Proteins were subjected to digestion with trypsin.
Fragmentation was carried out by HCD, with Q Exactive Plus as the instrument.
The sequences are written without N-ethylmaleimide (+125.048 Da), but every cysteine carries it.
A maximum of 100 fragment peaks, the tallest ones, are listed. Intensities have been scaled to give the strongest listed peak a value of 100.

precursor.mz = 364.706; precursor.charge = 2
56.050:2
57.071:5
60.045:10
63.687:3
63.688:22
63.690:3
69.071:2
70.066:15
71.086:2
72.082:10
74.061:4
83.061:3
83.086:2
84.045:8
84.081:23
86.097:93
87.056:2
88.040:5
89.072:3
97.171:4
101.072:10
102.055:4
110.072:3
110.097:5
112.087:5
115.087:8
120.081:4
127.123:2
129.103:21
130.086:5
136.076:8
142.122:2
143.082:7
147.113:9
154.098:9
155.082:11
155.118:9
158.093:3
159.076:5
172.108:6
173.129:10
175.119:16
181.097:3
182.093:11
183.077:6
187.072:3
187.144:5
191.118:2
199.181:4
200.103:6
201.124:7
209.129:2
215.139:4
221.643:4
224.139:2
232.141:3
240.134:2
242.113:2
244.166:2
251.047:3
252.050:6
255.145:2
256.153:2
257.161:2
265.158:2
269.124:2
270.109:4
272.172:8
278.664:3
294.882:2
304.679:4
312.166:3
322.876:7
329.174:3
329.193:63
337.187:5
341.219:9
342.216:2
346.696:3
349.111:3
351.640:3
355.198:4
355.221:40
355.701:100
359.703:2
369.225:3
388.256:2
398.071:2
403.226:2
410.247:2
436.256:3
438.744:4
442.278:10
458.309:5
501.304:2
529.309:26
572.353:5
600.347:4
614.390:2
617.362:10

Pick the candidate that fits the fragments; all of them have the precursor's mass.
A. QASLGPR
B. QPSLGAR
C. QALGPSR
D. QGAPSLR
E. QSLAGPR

A

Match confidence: 99%
Assigned peaks:
| m/z | ion |
|---|---|
| 60.045 | immonium S |
| 70.066 | immonium P |
| 84.045 | immonium Q-NH3 |
| 86.097 | immonium L/I |
| 101.072 | a1 |
| 112.087 | immonium R-NH3 |
| 155.082 | int(GP) |
| 158.093 | y1-NH3 |
| 159.076 | int(AS) |
| 172.108 | a2 |
| 173.129 | int(SL-CO) |
| 175.119 | y1 |
| 182.093 | b2-H2O |
| 183.077 | b2-NH3 |
| 200.103 | b2 |
| 201.124 | int(SL) |
| 221.643 | y4^2+ |
| 255.145 | y2-NH3 |
| 256.153 | y5-H2O^2+ |
| 265.158 | y5^2+ |
| 269.124 | b3-H2O |
| 270.109 | b3-NH3 |
| 272.172 | y2 |
| 312.166 | y3-NH3 |
| 329.193 | y3 |
| 355.198 | int(SLGP) |
| 355.701 | prec-H2O^2+ |
| 442.278 | y4 |
| 529.309 | y5 |
| 600.347 | y6 |